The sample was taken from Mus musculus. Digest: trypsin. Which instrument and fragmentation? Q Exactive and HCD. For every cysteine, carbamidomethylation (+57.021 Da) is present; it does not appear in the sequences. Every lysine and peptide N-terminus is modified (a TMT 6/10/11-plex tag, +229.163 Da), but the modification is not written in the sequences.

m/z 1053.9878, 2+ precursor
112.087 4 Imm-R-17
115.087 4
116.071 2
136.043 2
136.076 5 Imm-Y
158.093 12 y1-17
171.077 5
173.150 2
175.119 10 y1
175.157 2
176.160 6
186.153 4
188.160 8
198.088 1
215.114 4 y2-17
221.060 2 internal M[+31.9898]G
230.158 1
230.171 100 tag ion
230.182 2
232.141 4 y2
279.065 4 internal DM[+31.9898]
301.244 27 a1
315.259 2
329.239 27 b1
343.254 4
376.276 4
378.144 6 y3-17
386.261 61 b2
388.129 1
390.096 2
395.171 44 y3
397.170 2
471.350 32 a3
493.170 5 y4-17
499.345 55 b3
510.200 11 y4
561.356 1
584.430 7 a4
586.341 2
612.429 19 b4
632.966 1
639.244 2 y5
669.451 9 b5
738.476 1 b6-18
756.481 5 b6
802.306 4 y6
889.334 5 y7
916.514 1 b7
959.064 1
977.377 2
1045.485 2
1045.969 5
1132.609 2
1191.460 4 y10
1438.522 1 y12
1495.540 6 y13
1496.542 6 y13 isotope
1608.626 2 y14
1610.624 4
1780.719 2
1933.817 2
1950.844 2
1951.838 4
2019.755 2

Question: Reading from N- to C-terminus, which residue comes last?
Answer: Arginine, R.

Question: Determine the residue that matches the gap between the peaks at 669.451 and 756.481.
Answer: The gap is 87.030, which matches serine (S), residue mass 87.032.

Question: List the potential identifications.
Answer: {"VGLIGSCTNSSYEDM[+31.9898]GR": "strong"}

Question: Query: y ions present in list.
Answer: y1, y2, y3, y4, y5, y6, y7, y10, y12, y13 and y14.

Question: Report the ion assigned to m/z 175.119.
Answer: The signal at m/z 175.119 corresponds to y1, namely the last residue (R), charge 1+.